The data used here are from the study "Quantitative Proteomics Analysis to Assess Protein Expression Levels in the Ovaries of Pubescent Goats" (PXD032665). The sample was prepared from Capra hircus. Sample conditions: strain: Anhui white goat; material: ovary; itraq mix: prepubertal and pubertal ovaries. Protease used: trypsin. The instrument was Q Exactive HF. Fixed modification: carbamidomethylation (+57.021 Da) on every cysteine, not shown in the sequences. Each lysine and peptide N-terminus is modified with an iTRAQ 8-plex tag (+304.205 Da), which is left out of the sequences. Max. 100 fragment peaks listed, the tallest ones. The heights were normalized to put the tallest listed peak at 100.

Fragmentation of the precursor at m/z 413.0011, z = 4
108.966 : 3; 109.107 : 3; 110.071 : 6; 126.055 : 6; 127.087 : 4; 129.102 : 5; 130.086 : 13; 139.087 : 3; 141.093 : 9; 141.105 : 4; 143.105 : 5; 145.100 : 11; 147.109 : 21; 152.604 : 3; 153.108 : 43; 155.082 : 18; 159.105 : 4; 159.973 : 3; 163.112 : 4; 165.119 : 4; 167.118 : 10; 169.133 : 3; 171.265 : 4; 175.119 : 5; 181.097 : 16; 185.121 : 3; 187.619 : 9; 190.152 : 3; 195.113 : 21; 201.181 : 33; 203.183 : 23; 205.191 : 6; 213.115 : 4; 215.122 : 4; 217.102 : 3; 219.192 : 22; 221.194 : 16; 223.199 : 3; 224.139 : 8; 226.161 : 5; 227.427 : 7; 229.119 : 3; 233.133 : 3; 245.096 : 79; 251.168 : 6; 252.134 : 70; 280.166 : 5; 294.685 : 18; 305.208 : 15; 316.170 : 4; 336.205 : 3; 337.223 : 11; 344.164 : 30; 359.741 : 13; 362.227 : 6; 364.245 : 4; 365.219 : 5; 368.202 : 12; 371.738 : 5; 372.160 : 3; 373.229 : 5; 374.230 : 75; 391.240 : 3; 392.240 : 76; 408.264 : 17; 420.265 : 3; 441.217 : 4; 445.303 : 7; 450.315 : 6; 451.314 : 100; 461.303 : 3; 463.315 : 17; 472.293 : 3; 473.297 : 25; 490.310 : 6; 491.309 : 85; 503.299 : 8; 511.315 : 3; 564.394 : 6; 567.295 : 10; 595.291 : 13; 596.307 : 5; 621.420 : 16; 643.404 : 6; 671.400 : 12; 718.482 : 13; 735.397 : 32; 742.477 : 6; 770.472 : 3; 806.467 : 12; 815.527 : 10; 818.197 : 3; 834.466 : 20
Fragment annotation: 226.161 -> y1^2+; 252.134 -> PPG internal; 305.208 -> cleaved tag; 344.164 -> VPM[+15.9949] internal; 359.741 -> y4^2+; 364.245 -> a1; 365.219 -> PPGI internal; 392.240 -> b1; 408.264 -> y5^2+; 441.217 -> PM[+15.9949]VP internal; 451.314 -> y1; 463.315 -> a2; 473.297 -> b2-18; 491.309 -> b2; 564.394 -> y2; 595.291 -> PM[+15.9949]VPPG internal; 621.420 -> y3; 671.400 -> b4-64; 718.482 -> y4; 735.397 -> b4; 806.467 -> a5; 815.527 -> y5; 834.466 -> b5
Match: SVPM[+15.9949]VPPGIK [0.99]
Explained intensity: 47% | Bond coverage: 8 of 9 | Observed mass: 1647.975 Da | Residues the ladder does not order: P3-M4